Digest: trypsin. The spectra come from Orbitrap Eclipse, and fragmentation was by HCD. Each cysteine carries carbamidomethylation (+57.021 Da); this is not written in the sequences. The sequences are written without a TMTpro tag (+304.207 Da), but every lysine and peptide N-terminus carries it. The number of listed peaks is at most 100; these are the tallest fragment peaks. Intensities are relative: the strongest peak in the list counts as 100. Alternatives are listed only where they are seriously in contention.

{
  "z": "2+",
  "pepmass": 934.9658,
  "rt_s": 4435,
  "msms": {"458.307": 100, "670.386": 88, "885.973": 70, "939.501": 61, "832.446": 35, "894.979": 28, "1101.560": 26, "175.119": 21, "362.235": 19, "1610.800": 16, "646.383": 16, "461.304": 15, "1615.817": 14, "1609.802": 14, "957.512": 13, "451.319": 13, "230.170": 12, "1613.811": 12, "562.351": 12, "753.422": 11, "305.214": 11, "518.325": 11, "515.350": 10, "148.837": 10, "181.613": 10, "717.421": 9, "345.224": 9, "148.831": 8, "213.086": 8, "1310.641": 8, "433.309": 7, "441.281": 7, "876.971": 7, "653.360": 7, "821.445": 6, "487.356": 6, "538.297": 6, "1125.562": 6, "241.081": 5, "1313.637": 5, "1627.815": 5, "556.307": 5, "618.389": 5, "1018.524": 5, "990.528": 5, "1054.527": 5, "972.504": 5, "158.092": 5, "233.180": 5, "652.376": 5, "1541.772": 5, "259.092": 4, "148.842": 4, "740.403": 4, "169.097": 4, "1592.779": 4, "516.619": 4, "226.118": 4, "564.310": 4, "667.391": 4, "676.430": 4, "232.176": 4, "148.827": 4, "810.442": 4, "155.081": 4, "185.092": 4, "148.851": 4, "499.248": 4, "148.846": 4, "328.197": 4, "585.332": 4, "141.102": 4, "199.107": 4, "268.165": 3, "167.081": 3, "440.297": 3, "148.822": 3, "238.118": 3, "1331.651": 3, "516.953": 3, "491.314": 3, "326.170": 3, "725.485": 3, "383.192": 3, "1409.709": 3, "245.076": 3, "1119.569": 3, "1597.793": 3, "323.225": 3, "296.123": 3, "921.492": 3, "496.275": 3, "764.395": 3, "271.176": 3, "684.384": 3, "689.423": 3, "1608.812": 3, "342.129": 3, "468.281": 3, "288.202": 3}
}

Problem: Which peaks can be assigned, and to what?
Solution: 175.119 = y1 +R | 288.202 = y2 +L | 345.224 = y3 +G | 458.307 = y4 +L | 670.386 = y6 +PD | 362.235 = b1 +G | 461.304 = b2 +V | 518.325 = b3 +G | 646.383 = b4 +Q | 717.421 = b5 +A | 832.446 = b6 +D | 1018.524 = b7 +W | 158.092 = y1-NH3 | 271.176 = y2-NH3 | 328.197 = y3-NH3 | 440.297 = y4-H2O | 441.281 = y4-NH3 | 556.307 = y5-NH3 | 652.376 = y6-H2O | 653.360 = y6-NH3 | 753.422 = y7-H3PO4 | 939.501 = y8-H3PO4 | 1054.527 = y9-H3PO4 | 1125.562 = y10-H3PO4 | 1310.641 = y12-H3PO4 | 1409.709 = y13-H3PO4 | 1101.560 = b8-H3PO4 | 1313.637 = b10-H3PO4 | 433.309 = a2 | 618.389 = a4 | 689.423 = a5 | 990.528 = a7 | 885.973 = precursor-H3PO4^2 | 185.092 = int PD-CO | 213.086 = int PD | 326.170 = int PDL | 383.192 = int PDLG | 496.275 = int PDLGL | 305.214 = tag ion

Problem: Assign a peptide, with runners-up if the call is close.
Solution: GVGQADWT[Phospho]PDLGLR
ID confidence: secure
Lower-ranked matches: n/a

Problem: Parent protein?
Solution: 182 kDa tankyrase-1-binding protein (TNKS1BP1, Q9C0C2), residues 1275 to 1288.

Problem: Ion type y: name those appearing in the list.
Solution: y1, y2, y3, y4 and y6.

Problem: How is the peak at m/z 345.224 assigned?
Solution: The ion at m/z 345.224 is y3, corresponding to the last 3 residues (GLR), charge 1+.

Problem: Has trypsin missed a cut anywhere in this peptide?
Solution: Zero missed sites.